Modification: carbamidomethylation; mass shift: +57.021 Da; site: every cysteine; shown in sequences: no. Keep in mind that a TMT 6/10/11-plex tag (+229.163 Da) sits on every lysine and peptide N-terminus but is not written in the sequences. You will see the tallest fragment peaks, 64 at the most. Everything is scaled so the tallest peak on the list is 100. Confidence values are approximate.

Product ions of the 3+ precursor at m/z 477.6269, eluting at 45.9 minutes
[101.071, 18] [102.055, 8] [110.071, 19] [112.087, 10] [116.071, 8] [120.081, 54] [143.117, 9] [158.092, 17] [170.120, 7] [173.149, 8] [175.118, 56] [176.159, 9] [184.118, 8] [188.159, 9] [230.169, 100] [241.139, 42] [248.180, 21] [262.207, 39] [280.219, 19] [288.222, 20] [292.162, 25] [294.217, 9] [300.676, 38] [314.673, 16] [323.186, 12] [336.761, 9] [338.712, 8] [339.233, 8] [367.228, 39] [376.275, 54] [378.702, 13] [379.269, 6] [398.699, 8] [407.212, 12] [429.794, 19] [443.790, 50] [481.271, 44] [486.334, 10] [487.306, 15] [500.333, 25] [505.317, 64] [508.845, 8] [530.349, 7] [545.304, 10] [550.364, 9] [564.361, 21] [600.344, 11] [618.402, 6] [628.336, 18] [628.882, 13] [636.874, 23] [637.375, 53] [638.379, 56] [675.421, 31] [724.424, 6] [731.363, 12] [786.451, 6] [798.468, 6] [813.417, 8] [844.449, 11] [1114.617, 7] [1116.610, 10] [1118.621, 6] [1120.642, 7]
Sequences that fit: {"KLGELQER": "high, 99%"}
Calculated monoisotopic mass: 1429.8659 Da; Mass error: -4.9 ppm; Bond coverage: 7 of 7; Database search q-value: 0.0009; Source protein: Golgin subfamily A member 2 (Golga2, Q921M4); Protein positions: 583-590; Precursor neutral mass: 1429.859 Da; Residues the ladder does not order: none
Assigned peaks:
intact tag: 230.169
y_1: 175.118
b_4²⁺: 443.790
b_5²⁺: 500.333
b_6²⁺: 564.361
Q immonium: 101.071
y_1-NH3: 158.092
b_7²⁺: 628.882
y_6: 731.363
y_7: 844.449
y_4: 545.304
R-NH3 immonium: 112.087
b_1²⁺: 294.217
E immonium: 102.055
b_3²⁺: 379.269

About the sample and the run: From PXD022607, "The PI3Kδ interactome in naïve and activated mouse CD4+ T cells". Species of origin: Mus musculus. Experimental condition: material: CD4+ T cell blasts; extract: streptavidin affinity purification; mixed: p110δ-AviTag vs control pull-down, unstimulated vs TCR-stimulated. Digestion enzyme: trypsin. Setup: Q Exactive Plus, HCD.